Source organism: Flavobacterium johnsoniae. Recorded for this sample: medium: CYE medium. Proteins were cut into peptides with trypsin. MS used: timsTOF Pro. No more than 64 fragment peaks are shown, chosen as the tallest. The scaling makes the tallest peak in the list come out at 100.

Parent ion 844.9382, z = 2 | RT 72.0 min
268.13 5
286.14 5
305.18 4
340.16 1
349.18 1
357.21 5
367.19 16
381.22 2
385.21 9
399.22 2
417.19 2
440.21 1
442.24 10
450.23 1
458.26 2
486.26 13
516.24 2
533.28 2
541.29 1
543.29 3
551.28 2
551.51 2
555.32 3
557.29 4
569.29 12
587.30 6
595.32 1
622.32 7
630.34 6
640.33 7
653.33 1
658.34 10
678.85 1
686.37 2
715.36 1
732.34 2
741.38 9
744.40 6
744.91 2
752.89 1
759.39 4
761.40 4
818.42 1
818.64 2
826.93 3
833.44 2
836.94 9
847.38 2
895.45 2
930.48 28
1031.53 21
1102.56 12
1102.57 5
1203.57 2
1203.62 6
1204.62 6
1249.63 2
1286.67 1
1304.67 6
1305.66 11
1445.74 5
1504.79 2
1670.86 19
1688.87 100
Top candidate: SPTVTTATPFMIHTGK
Conf.: confident, 99%
Mass error: +0.9 ppm | Bonds covered: 12 of 15 | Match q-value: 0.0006 | From protein: Copper-binding protein MbnP-like domain-containing protein (SAMN05444388_102587, A0A1M5JL08) | Location: 168-183 | Protein's organism: Flavobacterium johnsoniae | Cleavage: one end was not made by the enzyme
Identified fragments: 268.13 is b3-H2O; 286.14 is b3; 305.18 is y3; 357.21 is a4; 367.19 is b4-H2O; 385.21 is b4; 399.22 is internal PTVT; 442.24 is y4; 486.26 is b5; 555.32 is y5; 569.29 is b6-H2O; 587.30 is b6; 630.34 is a7; 640.33 is b7-H2O; 658.34 is b7; 686.37 is y6; 741.38 is b8-H2O; 744.40 is y14-NH3++; 752.89 is y14++; 759.39 is b8; 833.44 is y7; 930.48 is y8; 1031.53 is y9; 1102.57 is y10; 1203.62 is y11; 1204.62 is y11 13C; 1286.67 is y12-H2O; 1304.67 is y12; 1504.79 is y14; 1688.87 is p